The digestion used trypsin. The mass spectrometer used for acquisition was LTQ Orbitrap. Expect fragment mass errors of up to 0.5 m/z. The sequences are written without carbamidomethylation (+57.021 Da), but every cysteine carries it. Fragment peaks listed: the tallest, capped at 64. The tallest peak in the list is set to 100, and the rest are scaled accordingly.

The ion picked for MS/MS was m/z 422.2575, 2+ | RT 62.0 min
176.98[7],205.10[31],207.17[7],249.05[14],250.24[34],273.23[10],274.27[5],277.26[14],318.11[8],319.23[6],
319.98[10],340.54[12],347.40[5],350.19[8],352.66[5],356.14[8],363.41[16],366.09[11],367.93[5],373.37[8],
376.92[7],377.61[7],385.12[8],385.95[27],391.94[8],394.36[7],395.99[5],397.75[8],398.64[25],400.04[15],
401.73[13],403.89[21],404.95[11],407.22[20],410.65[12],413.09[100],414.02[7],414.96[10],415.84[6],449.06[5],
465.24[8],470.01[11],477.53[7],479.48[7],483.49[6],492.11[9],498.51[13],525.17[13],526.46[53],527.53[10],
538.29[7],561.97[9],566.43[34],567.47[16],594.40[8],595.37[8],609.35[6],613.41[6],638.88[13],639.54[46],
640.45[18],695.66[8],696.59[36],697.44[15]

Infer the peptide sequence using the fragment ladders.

With m/z 422.2575 and charge 2+, the precursor has a neutral mass of 842.500 Da.

With water plus a proton (19.018) as the starting point, the y ladder from the C-terminus reads:
y2 250.24: +231.22 = possibly A + C(+57.02)
y3 363.41: +113.17 = L/I
y4 526.46: +163.05 = Y
y5 639.54: +113.08 = L/I
y6 696.59: +57.05 = G
MH+ - last y ion: 146.92 = F

b series, N-terminal residue first, counted from a proton (1.007):
b2 205.10: +204.09 = possibly F + G, or G + M(+15.99)
b ion 594.40: +389.30 = a gap, left open
Remaining mass between the last b ion and MH+ - H2O: 231.10 = possibly A + C(+57.02)

So far the sequence reads FGLYL[gap 231.22], with masses in place of the unread parts. Mass does not tell L from I, so L stands for either.

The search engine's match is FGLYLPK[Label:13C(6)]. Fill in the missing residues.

231.22: PK[Label:13C(6)], 231.168 by calculation
Peptide mass: 842.500 Da (calculated).

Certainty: 0.95
Peak annotations:
precursor-H2O^2 413.09
y4 526.46
y5 639.54
y6 696.59
y2 250.24
b2 205.10
y5 iso1 640.45
y3 363.41
y6 iso1 697.44
y4 iso1 527.53
b5 594.40